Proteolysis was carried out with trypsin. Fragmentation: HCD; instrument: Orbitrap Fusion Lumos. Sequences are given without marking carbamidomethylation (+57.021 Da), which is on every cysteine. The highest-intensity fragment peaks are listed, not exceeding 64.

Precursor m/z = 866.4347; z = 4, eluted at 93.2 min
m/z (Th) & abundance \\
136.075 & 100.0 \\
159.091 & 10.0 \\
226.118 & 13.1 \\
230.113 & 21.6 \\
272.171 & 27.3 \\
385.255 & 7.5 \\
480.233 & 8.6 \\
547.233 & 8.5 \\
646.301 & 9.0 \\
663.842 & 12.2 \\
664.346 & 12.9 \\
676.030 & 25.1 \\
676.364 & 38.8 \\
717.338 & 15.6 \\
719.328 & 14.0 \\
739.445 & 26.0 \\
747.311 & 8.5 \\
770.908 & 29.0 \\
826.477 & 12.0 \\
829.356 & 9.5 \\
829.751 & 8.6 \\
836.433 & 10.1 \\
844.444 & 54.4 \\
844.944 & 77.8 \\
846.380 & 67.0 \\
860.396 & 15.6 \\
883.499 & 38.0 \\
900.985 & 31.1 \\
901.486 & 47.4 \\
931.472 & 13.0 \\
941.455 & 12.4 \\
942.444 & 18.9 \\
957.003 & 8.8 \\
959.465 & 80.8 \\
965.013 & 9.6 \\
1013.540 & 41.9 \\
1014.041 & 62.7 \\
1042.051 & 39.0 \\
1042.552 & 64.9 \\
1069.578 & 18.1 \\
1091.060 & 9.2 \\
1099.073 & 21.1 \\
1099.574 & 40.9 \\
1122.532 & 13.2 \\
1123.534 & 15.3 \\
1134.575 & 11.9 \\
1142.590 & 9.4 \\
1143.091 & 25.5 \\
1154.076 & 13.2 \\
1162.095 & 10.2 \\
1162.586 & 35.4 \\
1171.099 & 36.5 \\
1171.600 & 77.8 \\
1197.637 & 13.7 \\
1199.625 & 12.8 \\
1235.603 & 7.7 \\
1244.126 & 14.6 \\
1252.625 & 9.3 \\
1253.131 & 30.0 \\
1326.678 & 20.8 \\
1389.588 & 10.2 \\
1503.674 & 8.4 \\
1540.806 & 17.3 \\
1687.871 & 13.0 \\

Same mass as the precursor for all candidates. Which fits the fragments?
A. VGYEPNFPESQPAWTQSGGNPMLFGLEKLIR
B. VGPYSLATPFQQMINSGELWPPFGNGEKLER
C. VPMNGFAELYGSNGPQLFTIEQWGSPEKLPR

C, VPMNGFAELYGSNGPQLFTIEQWGSPEKLPR. b and y ions that find a matching peak: 0 for A, 1 for B and 27 for C.

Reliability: 98%
Fragment matches: imm Y 136.075, imm W 159.091, internal PQ 226.118, y2 272.171, y3 385.255, internal PMNGF 547.233, b6 646.301, y11^2+ 663.842, y11^2+ iso1 664.346, y17^3+ 676.030, y17^3+ iso1 676.364, b7 717.338, y6 739.445, y13^2+ 770.908, y7 826.477, b8-NH3 829.356, y14^2+ 844.444, y14^2+ iso1 844.944, b8 846.380, y8 883.499, y15^2+ 900.985, y15^2+ iso1 901.486, a9 931.472, b9-H2O 941.455, b9-NH3 942.444, b9 959.465, y16^2+ 965.013, y17^2+ 1013.540, y17^2+ iso1 1014.041, y18^2+ 1042.051, y18^2+ iso1 1042.552, y9 1069.578, y19^2+ 1099.073, y19^2+ iso1 1099.574, b10 1122.532, b10 iso1 1123.534, y20^2+ 1142.590, y21-H2O^2+ 1162.095, y21-NH3^2+ 1162.586, y21^2+ 1171.099, y21^2+ iso1 1171.600, y10 1197.637, y22-NH3^2+ 1244.126, y22^2+ 1252.625, y11 1326.678, y13 1540.806, y14 1687.871